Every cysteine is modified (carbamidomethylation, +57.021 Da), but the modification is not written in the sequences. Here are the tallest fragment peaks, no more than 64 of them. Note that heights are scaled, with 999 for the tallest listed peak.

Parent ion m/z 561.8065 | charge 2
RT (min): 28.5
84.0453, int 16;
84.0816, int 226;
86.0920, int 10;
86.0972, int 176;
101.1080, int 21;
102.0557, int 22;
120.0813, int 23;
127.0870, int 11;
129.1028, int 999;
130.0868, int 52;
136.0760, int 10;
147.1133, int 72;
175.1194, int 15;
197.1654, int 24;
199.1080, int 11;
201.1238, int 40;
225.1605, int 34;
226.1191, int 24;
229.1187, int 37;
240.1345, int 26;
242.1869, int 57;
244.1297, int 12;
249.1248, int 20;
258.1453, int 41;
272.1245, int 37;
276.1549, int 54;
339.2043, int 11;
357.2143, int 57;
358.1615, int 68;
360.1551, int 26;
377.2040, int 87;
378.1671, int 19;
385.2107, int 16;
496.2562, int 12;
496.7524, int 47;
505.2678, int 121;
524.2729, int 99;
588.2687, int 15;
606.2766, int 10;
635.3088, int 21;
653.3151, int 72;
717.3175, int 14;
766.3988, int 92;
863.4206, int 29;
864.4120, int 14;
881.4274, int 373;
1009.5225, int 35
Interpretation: LKDIEFTEK
Probability correct: 99%
Other contenders: n/a
Modifications: none
Chemical formula: C51H83N11O17
Calculated mass: 1121.5968 Da
Mass error: +1.4 ppm
Share of listed intensity explained: 93%
Protein: Obg-like ATPase homolog (FUG_LOCUS477358, A0A4E9EI42)
Location: 161-169
Organism: Gibberella zeae
Fragment assignments:
| m/z | ion |
|---|---|
| 147.1133 | y1 |
| 276.1549 | y2 |
| 377.2040 | y3 |
| 524.2729 | y4 |
| 653.3151 | y5 |
| 766.3988 | y6 |
| 881.4274 | y7 |
| 1009.5225 | y8 |
| 505.2678 | y8++ |
| 242.1869 | b2 |
| 357.2143 | b3 |
| 129.1028 | y1-H2O |
| 130.0868 | y1-NH3 |
| 258.1453 | y2-H2O |
| 635.3088 | y5-H2O |
| 863.4206 | y7-H2O |
| 496.2562 | y8-H2O++ |
| 496.7524 | y8-NH3++ |
| 225.1605 | b2-NH3 |
| 339.2043 | b3-H2O |
| 201.1238 | int DI-CO |
| 229.1187 | int DI |
| 244.1297 | int KD |
| 249.1248 | int FT |
| 358.1615 | int DIE |
| 360.1551 | int EFT-H2O |
| 378.1671 | int EFT |
| 84.0453 | E-H2O immonium |
| 84.0816 | K-NH3 immonium |
| 86.0972 | L/I immonium |
| 101.1080 | K immonium |
| 102.0557 | E immonium |
| 120.0813 | F immonium |

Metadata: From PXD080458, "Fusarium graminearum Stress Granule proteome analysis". The material is from Fusarium graminearum. Experimental condition: extract: stress granule-enriched fraction. The peptides come from proteins digested with trypsin. Source instrument: Q Exactive.